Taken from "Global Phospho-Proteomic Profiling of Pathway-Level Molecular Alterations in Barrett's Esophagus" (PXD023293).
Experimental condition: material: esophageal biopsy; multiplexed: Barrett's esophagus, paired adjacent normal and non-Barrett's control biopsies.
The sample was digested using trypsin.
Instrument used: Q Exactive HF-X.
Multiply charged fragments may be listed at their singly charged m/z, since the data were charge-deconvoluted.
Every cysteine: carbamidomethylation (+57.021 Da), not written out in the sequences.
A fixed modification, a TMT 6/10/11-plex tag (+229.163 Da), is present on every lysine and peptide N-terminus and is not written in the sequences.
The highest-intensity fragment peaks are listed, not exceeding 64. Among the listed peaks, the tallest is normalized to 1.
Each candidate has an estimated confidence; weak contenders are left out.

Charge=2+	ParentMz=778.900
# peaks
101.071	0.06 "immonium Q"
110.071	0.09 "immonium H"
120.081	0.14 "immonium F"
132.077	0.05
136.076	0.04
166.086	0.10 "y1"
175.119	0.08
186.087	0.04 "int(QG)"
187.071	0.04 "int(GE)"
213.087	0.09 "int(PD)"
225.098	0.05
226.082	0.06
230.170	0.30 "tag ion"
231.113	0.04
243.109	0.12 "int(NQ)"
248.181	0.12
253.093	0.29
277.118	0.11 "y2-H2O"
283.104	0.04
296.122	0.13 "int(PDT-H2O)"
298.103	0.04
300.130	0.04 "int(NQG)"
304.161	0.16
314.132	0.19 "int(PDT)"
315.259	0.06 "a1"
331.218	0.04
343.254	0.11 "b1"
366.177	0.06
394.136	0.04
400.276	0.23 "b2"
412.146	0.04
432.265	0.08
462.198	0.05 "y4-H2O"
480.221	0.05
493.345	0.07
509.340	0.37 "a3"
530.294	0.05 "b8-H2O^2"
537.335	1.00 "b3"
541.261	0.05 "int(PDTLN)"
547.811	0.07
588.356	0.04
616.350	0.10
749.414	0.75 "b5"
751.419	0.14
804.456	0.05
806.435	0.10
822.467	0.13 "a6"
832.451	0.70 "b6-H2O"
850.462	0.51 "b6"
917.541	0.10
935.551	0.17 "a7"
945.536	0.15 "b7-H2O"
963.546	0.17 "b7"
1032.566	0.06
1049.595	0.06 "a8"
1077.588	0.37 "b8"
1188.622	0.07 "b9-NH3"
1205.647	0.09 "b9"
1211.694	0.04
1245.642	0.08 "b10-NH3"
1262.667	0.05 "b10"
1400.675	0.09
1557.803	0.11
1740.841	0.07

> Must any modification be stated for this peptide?
Modifications to report: none.

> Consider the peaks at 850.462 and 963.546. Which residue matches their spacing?
It works out to 113.084, which fits leucine or isoleucine (L/I) (residue mass 113.084).

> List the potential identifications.
LGHPDTLNQGEF [0.99]

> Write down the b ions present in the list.
b1, b2, b3, b5, b6, b7, b8, b9 and b10.

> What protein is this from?
Protein S100-A9 (S100A9, P06702), residues 26 to 37.

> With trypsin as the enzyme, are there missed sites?
The peptide contains none.